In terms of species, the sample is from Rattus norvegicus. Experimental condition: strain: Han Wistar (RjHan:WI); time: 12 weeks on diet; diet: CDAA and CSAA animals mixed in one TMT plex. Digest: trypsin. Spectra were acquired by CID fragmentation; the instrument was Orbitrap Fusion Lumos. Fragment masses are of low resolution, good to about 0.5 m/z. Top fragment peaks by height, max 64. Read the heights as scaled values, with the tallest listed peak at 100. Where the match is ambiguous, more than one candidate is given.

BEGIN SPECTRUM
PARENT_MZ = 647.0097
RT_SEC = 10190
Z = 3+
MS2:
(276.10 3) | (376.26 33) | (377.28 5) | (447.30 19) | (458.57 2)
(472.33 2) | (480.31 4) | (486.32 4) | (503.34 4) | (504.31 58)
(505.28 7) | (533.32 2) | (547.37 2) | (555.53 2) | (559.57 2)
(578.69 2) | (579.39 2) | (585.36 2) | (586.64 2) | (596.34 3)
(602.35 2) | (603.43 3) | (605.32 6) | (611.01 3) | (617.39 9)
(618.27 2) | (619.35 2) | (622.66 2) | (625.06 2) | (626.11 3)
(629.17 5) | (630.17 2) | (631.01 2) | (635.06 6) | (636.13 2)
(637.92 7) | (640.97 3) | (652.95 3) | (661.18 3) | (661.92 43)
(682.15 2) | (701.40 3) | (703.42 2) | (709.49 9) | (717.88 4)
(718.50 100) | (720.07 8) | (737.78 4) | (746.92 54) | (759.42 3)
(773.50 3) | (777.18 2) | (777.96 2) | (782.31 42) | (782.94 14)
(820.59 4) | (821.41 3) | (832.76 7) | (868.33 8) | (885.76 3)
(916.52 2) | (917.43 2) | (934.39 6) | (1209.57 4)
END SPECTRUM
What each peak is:
- y1, 376.26
- y1 isotope, 377.28
- y2, 447.30
- y3-H2O, 486.32
- y7++, 503.34
- y3, 504.31
- y3 isotope, 505.28
- b10-H2O++, 596.34
- b5, 605.32
- y4, 617.39
- y4 isotope, 618.27
- b11++, 661.92
- b12-H2O++, 709.49
- b12++, 718.50
- b13++, 746.92
- b14++, 782.31
- b8, 934.39
- b10, 1209.57
Peptide: [+229.1629]-SGGSSDTIC[+57.0215]DLLGAK[+229.1629]
Match probability: 99%
Alternative assignments: none found
Mods: a TMT 6/10/11-plex tag on the N-terminus, carbamidomethylation on C9 and a TMT 6/10/11-plex tag on K15
Chemical formula: C75[13C]8H141N19[15N]2O29S
Precursor mass error: -3.2 ppm
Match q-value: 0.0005
From protein: Cytosolic purine 5'-nucleotidase (Nt5c2, D3ZMY7)
Residues: 328-342
Species: Rattus norvegicus
Measured neutral mass: 1938.007 Da
Cleavage: one end was not made by the enzyme